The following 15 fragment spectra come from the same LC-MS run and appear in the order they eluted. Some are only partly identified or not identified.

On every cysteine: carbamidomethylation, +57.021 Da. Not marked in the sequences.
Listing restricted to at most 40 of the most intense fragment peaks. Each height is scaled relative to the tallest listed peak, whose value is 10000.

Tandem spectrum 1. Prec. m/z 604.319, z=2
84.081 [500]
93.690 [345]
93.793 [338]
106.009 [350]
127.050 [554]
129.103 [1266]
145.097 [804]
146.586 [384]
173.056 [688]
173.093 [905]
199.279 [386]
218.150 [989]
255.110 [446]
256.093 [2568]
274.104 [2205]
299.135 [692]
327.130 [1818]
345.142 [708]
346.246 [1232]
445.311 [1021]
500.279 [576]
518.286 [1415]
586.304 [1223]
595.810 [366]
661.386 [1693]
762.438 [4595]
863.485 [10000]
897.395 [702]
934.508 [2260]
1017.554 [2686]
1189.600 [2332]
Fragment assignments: y2 218.150; y3 346.246; y4 445.311; y6 661.386; y7 762.438; y8 863.485; y10++ 518.286; b2 173.056; b3 274.104; b4 345.142; y1-H2O 129.103; y10-H2O 1017.554; b3-H2O 256.093; b4-H2O 327.130; TA-CO internal 145.097; TA internal 173.093; immonium K-NH3 84.081
Best hit: GDTATTSEVKAK
Confidence in the match: 90%
Theoretical neutral mass: 1206.6092 Da
Order not shown by the fragments: G1-D2, S7-E8, A11-K12

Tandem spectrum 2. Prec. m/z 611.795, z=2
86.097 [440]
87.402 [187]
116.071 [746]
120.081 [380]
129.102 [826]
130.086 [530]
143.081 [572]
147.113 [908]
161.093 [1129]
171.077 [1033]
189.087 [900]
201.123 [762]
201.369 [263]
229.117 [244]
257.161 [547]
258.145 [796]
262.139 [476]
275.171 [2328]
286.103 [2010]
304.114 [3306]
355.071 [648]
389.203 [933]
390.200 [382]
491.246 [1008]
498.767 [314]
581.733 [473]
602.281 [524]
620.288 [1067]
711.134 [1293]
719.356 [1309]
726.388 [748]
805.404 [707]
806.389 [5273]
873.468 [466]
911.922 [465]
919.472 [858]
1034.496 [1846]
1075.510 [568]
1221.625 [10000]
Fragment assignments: y1 147.113; y2 275.171; y3 390.200; y4 491.246; y5 620.288; y6 719.356; y7 806.389; y8 919.472; y9 1034.496; b2 189.087; b3 304.114; y1-H2O 129.102; y1-NH3 130.086; y2-H2O 257.161; y2-NH3 258.145; y5-H2O 602.281; b2-H2O 171.077; b3-H2O 286.103; a2 161.093; IS internal 201.123; DI internal 229.117; immonium L/I 86.097
Best hit: STDISVETN[Deamidated]QK
Confidence in the match: 99%
Theoretical neutral mass: 1221.5725 Da
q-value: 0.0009
Order not shown by the fragments: S1-T2

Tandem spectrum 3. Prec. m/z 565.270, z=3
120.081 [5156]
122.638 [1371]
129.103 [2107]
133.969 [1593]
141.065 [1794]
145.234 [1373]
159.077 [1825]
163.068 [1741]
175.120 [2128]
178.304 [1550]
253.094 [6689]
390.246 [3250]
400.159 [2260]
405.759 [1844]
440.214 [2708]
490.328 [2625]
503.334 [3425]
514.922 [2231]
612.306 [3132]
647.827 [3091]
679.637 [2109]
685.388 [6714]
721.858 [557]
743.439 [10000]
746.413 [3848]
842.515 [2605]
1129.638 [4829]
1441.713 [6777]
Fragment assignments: y1 175.120; y3 390.246; y4 503.334; y6 746.413; y11++ 612.306; y12++ 647.827; y13 1441.713; b2 253.094; b3 400.159; GT-H2O internal 141.065; GT internal 159.077; immonium F 120.081
Best hit: DHFAN[Deamidated]GGTFDQISKR
Confidence in the match: 90%
Theoretical neutral mass: 1692.7856 Da
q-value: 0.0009
Order not shown by the fragments: D1-H2, N5-F9, D10-Q11, S13-K14

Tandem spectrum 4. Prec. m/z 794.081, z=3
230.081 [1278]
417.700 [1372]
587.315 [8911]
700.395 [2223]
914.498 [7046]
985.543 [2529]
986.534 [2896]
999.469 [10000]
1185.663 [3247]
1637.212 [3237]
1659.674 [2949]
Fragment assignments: y6 587.315; y7 700.395; y9 914.498; y10 985.543; y12 1185.663; b9 999.469
Best hit: SQTVHFQGNPVTVAN[Deamidated]VIPQAGSK
Confidence in the match: 85%
Theoretical neutral mass: 2379.2183 Da
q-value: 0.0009
Order not shown by the fragments: S1-N9, P10-V11, T12-V13, N15-V16, P18-K23

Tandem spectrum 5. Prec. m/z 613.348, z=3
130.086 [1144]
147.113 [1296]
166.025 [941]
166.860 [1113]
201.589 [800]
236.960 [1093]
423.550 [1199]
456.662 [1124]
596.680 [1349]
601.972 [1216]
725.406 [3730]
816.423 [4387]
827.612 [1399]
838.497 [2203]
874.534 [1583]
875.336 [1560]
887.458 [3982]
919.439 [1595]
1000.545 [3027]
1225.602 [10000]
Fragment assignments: y7 816.423; y8 887.458; y9 1000.545; b7 725.406; b8 838.497
Best hit: RAQGAQLILAN[Deamidated]GLNLER
Confidence in the match: 60%
Next best: RAQGAQLILANGLN[Deamidated]LER (confidence 20%)

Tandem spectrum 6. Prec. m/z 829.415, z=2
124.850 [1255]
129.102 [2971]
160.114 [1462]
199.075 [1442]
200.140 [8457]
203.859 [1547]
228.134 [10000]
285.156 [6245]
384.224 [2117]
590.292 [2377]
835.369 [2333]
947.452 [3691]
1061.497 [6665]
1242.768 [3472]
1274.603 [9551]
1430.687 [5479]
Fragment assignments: y4 590.292; y7 947.452; y8 1061.497; y10 1274.603; y12 1430.687; b2 228.134; b3 285.156; b4 384.224; y1-H2O 129.102; a2 200.140
Best hit: NLGVNVNLEN[Deamidated]QEWK
Confidence in the match: 85%
Theoretical neutral mass: 1656.8107 Da
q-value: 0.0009
Order not shown by the fragments: N1-L2, N5-V6, L8-N10, Q11-K14

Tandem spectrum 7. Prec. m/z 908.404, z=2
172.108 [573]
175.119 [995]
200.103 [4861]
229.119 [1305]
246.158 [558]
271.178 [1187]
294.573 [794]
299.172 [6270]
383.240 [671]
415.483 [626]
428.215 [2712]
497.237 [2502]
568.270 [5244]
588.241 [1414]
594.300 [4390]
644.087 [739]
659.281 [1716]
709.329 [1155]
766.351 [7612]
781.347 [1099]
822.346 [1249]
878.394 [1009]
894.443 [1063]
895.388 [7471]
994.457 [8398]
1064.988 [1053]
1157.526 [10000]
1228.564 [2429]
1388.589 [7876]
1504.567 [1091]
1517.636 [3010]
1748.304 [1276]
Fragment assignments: y1 175.119; y2 246.158; y5 594.300; y6 709.329; y7 766.351; y8 895.388; y9 994.457; y10 1157.526; y11 1228.564; y12 1388.589; y13 1517.636; b2 200.103; b3 299.172; b4 428.215; b5 588.241; b6 659.281; b7 822.346; a2 172.108; a3 271.178; VE internal 229.119
Best hit: [Carbamyl]-GVVECAYVEGDGQYAR
Confidence in the match: 90%
Theoretical neutral mass: 1814.7894 Da
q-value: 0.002
Order not shown by the fragments: G1-V2, G12-Y14

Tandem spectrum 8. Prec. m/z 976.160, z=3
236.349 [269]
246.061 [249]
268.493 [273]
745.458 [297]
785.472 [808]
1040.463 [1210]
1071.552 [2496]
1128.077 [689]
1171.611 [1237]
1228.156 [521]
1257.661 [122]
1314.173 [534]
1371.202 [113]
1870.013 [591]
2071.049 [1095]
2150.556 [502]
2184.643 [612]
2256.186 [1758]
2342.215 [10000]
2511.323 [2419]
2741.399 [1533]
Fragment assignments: y6 785.472; y18 2071.049; y19++ 1071.552; y20++ 1128.077; y21 2342.215; y21++ 1171.611; y22++ 1228.156; y24++ 1314.173; y25 2741.399; y25++ 1371.202
Best hit: NANDGISIAQTTEGALNEINN[Deamidated]NLQRVR
Confidence in the match: 40%
Next best: NANDGISIAQTTEGALN[Deamidated]EINNNLQRVR (confidence 20%); NANDGISIAQTTEGALNEIN[Deamidated]NNLQRVR (confidence 15%); NANDGISIAQTTEGALNEINNN[Deamidated]LQRVR (confidence 5%)

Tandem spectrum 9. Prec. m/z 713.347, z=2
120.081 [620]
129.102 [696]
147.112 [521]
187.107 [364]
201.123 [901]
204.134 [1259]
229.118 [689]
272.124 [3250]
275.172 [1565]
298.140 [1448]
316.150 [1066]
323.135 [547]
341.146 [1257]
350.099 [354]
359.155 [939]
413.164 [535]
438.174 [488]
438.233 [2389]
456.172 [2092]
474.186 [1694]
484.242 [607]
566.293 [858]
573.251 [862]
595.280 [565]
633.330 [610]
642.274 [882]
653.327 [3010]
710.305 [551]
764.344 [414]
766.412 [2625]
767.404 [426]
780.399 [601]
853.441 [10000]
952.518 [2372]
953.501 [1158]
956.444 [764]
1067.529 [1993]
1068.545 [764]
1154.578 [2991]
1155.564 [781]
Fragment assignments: y1 147.112; y2 204.134; y3 275.172; y4 438.233; y5 566.293; y6 653.327; y7 766.412; y8 853.441; y9 952.518; y10 1067.529; y11 1154.578; b2 272.124; b3 359.155; b4 474.186; b5 573.251; y1-H2O 129.102; y2-NH3 187.107; b3-H2O 341.146; b4-H2O 456.172; b6-H2O 642.274; LS internal 201.123; LSD-H2O internal 298.140; LSD internal 316.150
Best hit: [Carbamyl]-DLSDVSLSQYAGK
Confidence in the match: 90%
Theoretical neutral mass: 1424.6783 Da
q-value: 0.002
Order not shown by the fragments: D1-L2

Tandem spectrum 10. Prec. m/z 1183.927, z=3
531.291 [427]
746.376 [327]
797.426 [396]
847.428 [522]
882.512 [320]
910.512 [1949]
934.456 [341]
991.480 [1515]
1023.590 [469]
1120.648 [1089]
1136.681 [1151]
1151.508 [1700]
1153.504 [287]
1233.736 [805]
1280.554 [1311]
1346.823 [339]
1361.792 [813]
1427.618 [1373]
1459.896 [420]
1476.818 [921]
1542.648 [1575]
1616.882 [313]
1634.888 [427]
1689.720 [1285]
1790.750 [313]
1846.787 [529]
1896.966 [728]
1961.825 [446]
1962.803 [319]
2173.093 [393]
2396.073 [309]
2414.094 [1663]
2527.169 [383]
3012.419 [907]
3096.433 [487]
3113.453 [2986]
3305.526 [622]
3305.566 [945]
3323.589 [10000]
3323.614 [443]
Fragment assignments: y4 531.291; y6 746.376; y7 847.428; y8 934.456; y9 991.480; y10 1151.508; y11 1280.554; y12 1427.618; y13 1542.648; y14 1689.720; y15 1790.750; y17 1962.803; y21 2414.094; y22 2527.169; y26 3012.419; y27 3113.453; y29 3323.589; b9 1023.590; b10 1136.681; b11 1233.736; b12 1346.823; b13 1459.896; y21-H2O 2396.073; y27-NH3 3096.433; y29-H2O 3305.566
Best hit: LIPITSQNRIPLLQN[Deamidated]GTFDFECGSTTNNLER
Confidence in the match: 45%
Next best: LLPITSQNRIPLLQN[Deamidated]GTFDFECGSTTNNLER (confidence 45%)

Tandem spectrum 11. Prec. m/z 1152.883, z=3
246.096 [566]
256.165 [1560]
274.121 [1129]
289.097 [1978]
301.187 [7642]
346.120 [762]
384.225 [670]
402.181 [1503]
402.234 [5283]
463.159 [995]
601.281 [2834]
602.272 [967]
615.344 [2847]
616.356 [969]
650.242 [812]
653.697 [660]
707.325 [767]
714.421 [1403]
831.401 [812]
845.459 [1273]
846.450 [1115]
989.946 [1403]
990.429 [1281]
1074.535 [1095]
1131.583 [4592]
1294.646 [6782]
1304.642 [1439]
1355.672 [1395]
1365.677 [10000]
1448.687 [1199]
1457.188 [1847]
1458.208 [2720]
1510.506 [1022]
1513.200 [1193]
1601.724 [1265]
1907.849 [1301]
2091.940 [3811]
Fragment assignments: y3 301.187; y4 402.234; y7 615.344; y8 714.421; y9 845.459; y12 1131.583; y13 1294.646; y14 1365.677; y26++ 1304.642; y29++ 1457.188; b2 256.165; b5 601.281; b17 1907.849; b18++ 989.946; b19 2091.940; y4-H2O 384.225; y29-NH3++ 1448.687; IC internal 274.121; CQ internal 289.097; CQG internal 346.120; ICQ internal 402.181
Best hit: [Carbamyl]-VICQGFTGSQGTFHSEQAIAYGTQMVGGVTPGK
Confidence in the match: 35%

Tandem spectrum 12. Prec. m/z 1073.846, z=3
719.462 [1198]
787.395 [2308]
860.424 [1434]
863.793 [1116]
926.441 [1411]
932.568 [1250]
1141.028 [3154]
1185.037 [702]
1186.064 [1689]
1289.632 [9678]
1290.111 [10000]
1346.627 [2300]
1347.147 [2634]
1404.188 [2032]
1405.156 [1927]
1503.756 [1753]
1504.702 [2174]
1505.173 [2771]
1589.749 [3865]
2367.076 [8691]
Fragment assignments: y8 787.395; y15 1589.749; y17++ 926.441; y21++ 1141.028; y24++ 1289.632; y25++ 1346.627
Best hit: LVAEDNPISAMQVFDLRESMAN[Deamidated]GGGPACLR
Confidence in the match: 50%

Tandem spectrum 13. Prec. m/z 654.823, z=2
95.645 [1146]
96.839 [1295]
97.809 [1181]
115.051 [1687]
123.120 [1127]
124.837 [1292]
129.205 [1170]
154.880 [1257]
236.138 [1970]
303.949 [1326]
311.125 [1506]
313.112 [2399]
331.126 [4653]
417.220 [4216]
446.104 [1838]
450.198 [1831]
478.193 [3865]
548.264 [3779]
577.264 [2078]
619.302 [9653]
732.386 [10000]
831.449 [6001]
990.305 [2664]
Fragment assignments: y4 417.220; y5 548.264; y6 619.302; y7 732.386; y8 831.449; b1 115.051; b3 331.126; b4 478.193; b5 577.264; b3-H2O 313.112; a4 450.198
Best hit: [Carbamyl]-ATDFVLAMGQGR
Confidence in the match: 90%
Theoretical neutral mass: 1307.6292 Da
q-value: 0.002
Order not shown by the fragments: T2-D3, G9-R12

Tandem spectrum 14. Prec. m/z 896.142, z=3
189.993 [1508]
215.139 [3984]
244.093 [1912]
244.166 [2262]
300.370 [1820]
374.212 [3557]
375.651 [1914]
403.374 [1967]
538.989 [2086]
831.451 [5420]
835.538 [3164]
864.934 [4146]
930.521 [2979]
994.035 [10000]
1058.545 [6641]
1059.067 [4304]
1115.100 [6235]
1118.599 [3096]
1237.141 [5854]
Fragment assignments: y3 374.212; y7 831.451; y8 930.521; y18++ 994.035; y20++ 1115.100; b2 215.139; N[Deamidated]GA internal 244.093
Best hit: LTN[Deamidated]GALEASNVDLSKELVNMIVAQR
Confidence in the match: 90%
Theoretical neutral mass: 2685.4007 Da
Order not shown by the fragments: L1-T2, N3-A5, L6-E7, A8-L17, N19-V22, A23-R25

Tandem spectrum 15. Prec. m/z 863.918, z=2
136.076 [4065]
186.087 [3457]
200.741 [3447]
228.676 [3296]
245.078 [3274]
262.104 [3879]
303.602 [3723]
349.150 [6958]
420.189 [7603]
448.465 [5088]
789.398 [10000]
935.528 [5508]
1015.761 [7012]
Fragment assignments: y2 262.104; b2 186.087; b3 349.150; b4 420.189; b8 789.398; y2-NH3 245.078; immonium Y 136.076
Best hit: [Carbamyl]-AAYAAANLLVSDYVNE
Confidence in the match: 40%

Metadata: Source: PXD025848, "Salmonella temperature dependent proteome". The sample analysed here came from Salmonella enterica subsp. enterica serovar Typhimurium str. 14028S. Conditions of this sample: strain: 14028s (NCTC 12023); genotype: wild type; material: whole cell lysate; treatment: growth temperature 20 °C; medium: LB medium. Digestion of the proteins employed trypsin. Spectrometer: Q Exactive.